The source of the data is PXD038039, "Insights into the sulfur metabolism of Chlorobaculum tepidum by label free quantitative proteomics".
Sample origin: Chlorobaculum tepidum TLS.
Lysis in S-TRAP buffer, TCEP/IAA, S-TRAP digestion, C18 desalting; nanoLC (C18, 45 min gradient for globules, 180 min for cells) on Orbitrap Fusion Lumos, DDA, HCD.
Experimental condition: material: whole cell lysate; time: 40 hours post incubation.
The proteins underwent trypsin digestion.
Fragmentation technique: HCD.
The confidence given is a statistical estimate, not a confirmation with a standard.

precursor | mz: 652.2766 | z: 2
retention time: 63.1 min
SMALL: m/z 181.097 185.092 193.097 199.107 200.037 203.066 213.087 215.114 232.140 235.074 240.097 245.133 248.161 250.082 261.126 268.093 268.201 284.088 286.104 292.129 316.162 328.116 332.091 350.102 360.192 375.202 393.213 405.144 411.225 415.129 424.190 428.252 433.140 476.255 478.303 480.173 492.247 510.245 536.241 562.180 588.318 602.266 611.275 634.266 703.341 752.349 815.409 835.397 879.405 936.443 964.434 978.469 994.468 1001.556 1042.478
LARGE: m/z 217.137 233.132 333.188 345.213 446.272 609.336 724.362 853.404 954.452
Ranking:
1. DSM(ox)TEDYITGR: confident, 99%
PTMs: oxidation on M3
Molecular formula: C52H82N14O23S
Precursor mass error: -0.9 ppm
Matched intensity: 54%
Bond coverage: 8 of 10
Taxon: Chlorobaculum tepidum
Residues the ladder does not order: D1-S2, G10-R11
Fragment matches:
y2	232.140
y3	333.188
y4	446.272
y5	609.336
y6	724.362
y7	853.404
y8	954.452
b2	203.066
b3	350.102
y2-17	215.114
y3-17	316.162
y7-18	835.397
y8-18	936.443
b3-64	286.104
b3-18	332.091
b4-18	433.140
b5-18	562.180
internal SM(ox)	235.074
Likely also present: M(ox)IYQM(ox)QMPTK [z=2] - y2 248.161, b2 261.126, y3 345.213, b3 424.190, y4 476.255, y7 879.405